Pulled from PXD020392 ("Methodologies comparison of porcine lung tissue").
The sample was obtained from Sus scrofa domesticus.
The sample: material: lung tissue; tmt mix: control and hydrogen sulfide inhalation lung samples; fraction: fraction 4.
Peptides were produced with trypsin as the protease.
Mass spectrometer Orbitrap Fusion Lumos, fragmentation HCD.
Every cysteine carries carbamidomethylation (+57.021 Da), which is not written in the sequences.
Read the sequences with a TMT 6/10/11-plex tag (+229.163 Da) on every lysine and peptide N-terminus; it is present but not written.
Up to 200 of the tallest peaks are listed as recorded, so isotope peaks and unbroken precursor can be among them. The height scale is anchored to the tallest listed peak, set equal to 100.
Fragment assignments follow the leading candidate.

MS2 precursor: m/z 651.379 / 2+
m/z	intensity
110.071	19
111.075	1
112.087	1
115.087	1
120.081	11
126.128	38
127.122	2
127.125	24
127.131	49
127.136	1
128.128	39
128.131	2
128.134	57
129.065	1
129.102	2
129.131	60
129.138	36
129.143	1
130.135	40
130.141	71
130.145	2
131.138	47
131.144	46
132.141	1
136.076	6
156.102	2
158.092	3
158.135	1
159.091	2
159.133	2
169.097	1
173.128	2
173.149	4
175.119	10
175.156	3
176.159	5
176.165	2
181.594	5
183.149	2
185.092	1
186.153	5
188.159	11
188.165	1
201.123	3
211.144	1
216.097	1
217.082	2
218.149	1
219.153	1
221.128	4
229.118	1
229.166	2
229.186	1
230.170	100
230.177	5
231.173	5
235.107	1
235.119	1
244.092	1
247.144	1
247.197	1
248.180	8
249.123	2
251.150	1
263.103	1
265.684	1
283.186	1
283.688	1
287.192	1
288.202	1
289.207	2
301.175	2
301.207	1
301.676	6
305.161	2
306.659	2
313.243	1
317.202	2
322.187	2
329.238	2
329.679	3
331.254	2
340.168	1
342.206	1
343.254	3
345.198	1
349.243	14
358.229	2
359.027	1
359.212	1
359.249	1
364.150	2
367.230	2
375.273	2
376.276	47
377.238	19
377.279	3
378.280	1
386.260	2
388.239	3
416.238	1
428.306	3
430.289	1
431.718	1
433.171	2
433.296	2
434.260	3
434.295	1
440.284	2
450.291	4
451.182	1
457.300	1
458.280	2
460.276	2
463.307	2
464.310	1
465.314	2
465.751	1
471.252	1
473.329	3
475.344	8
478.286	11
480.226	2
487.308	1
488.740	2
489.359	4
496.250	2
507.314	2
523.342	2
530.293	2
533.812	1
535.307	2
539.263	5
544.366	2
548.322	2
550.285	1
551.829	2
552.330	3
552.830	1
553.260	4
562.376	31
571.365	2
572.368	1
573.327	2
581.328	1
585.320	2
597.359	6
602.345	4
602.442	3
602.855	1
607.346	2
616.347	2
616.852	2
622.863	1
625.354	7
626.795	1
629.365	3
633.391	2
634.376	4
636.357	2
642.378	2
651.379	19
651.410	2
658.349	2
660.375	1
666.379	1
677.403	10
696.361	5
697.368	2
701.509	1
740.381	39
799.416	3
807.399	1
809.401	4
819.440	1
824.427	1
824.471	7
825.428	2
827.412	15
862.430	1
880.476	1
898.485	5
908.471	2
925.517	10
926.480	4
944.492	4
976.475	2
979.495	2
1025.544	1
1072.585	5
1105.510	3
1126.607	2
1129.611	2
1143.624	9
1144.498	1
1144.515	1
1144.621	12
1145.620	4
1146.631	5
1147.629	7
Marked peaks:
- 376.276: y_1
- 475.344: y_2
- 562.376: y_3
- 677.403: y_4
- 824.471: y_5
- 925.517: y_6
- 377.238: b_1
- 478.286: b_2
- 625.354: b_3
- 740.381: b_4
- 827.412: b_5
- 926.480: b_6
- 359.249: y_1-NH3
- 544.366: y_3-H2O
- 660.375: y_4-NH3
- 460.276: b_2-H2O
- 607.346: b_3-H2O
- 809.401: b_5-H2O
- 908.471: b_6-H2O
- 349.243: a_1
- 450.291: a_2
- 597.359: a_3
- 799.416: a_5
- 898.485: a_6
- 642.378: parent-H2O++
- 651.379: parent++
- 364.150: TFD internal
- 451.182: TFDS internal
- 120.081: imm. F
- 230.170: tag ion
- 126.128: reporter ion
- 127.122: reporter ion
- 127.125: reporter ion
- 127.131: reporter ion
- 127.136: reporter ion
- 128.128: reporter ion
- 128.131: reporter ion
- 128.134: reporter ion
- 129.131: reporter ion
- 129.138: reporter ion
- 129.143: reporter ion
- 130.135: reporter ion
- 130.141: reporter ion
- 130.145: reporter ion
- 131.138: reporter ion
- 131.144: reporter ion
- 132.141: reporter ion isotope
- 231.173: tag ion isotope
- 377.279: y_1 isotope
- 378.280: y_1 2nd isotope
Proposed sequence: FTFDSVK
Estimated probability: 99%
Close rivals: none in contention
Mods: only the fixed ones; Elemental formula: C56[13C]8H98N10[15N]2O16; Calculated monoisotopic mass: 1300.7433 Da; Share of listed intensity explained: 71%; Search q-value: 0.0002; Observed mass: 1300.743 Da; Order not shown by the fragments: none
Likely co-fragmented peptide: RTDMENEFVIIK/3 at m/z 651.70, with y_2 489.359, b_3 602.345, y_3 602.442, y_4 701.509, b_5 862.430, b_6 976.475, b_7 1105.510